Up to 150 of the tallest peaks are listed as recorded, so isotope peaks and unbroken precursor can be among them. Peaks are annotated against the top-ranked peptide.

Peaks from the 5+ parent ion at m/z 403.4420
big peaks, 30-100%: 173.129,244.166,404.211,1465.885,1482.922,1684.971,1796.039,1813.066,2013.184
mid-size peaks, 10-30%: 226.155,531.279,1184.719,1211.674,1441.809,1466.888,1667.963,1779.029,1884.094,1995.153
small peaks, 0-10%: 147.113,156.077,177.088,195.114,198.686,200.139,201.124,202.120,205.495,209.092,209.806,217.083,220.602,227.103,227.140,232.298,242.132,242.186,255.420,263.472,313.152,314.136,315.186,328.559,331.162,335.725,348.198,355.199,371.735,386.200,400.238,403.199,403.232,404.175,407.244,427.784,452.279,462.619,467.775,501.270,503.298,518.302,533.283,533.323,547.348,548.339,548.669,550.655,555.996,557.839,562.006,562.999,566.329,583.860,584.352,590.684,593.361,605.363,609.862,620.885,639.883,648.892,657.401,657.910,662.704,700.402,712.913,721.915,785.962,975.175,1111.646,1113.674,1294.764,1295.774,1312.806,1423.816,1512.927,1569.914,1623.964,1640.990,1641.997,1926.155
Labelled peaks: y1 at 147.11, a2 at 173.13, internal AK at 200.14, b2 at 201.12, internal EP-H2O at 209.09, y2-H2O at 226.16, internal EP at 227.10, y2-NH3 at 227.14, y4-H2O++ at 242.13, internal LK at 242.19, y2 at 244.17, internal KSD-H2O at 313.15, y5++ at 315.19, internal KSD at 331.16, y3-H2O at 355.20, y11+++ at 452.28, y4 at 501.27, b5 at 531.28, y13+++ at 533.32, b15+++ at 590.68, b11-NH3++ at 648.89, b11++ at 657.40, y6 at 700.40, y12-NH3 at 1465.89, y12-NH3 13C at 1466.89, y12 at 1482.92, b13 at 1512.93, b14-NH3 at 1623.96, b14 at 1640.99, b14 13C at 1642.00, y14-NH3 at 1667.96, y14 at 1684.97, y15-NH3 at 1796.04, y15 at 1813.07, y16 at 1926.16, precursor at 2013.18
Top hit: SLKSDKKRKLEAKQEPK (99%)
PTMs: none; Molecular formula: C87H157N27O27; Intensity explained: 68%; Backbone bonds with an ion: 12 of 16; Protein match: RNA cytidine acetyltransferase (NAT10, Q9H0A0); Protein positions: 987-1003; Taxon: Homo sapiens; Residues whose order the peaks leave open: K7-E11

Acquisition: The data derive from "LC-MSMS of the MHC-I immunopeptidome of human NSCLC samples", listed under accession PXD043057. The sample analysed here came from Homo sapiens. Sample details: material: lung tumor tissue; clinical group: non-small cell lung carcinoma; extract: MHC class I immunoprecipitation (W6/32), eluted peptides. The peptides went into the measurement without being digested by a protease. Instrument = orbitrap.